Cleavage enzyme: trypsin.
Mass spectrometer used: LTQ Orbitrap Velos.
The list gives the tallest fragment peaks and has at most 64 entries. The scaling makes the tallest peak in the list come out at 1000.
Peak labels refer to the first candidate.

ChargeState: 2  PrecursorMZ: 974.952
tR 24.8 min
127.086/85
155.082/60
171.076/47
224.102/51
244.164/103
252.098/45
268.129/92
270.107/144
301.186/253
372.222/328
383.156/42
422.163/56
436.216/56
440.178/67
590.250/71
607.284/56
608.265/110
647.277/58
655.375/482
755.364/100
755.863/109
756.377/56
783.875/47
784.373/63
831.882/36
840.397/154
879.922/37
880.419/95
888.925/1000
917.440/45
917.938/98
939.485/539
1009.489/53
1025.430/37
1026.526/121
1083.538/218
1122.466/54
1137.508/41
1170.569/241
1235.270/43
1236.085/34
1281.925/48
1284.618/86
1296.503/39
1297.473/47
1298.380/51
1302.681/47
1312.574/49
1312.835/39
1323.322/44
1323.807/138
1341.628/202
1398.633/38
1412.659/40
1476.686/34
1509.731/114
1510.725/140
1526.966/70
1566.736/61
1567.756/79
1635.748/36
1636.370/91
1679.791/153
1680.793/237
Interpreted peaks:
| m/z | ion |
|---|---|
| 244.164 | y2 |
| 301.186 | y3 |
| 372.222 | y4 |
| 655.375 | y7 |
| 939.485 | y10 |
| 1026.526 | y11 |
| 1083.538 | y12 |
| 1170.569 | y13 |
| 1284.618 | y14 |
| 1341.628 | y15 |
| 1412.659 | y16 |
| 1509.731 | y17 |
| 755.364 | y17²⁺ |
| 1566.736 | y18 |
| 783.875 | y18²⁺ |
| 1679.791 | y19 |
| 840.397 | y19²⁺ |
| 888.925 | y20²⁺ |
| 917.440 | y21²⁺ |
| 270.107 | b3 |
| 383.156 | b4 |
| 440.178 | b5 |
| 608.265 | b7 |
| 1009.489 | y11-NH3 |
| 831.882 | y19-NH3²⁺ |
| 879.922 | y20-H2O²⁺ |
| 880.419 | y20-NH3²⁺ |
| 252.098 | b3-H2O |
| 422.163 | b5-H2O |
| 590.250 | b7-H2O |
| 647.277 | b8-H2O |
| 127.086 | GP-CO internal |
| 155.082 | GP internal |
| 171.076 | P(ox)G internal |
| 268.129 | GPP(ox) internal |
| 436.216 | PP(ox)GPA internal |
| 755.863 | y17²⁺+i |
| 784.373 | y18²⁺+i |
| 917.938 | y21²⁺+i |
| 1510.725 | y17+i |
| 1680.793 | y19+i |
Proposed sequence: DGPP(ox)GPAGNSGSP(ox)GNP(ox)GIAGPK
Probability: 75%
Not ruled out: nothing close
Observed mass: 1947.889 Da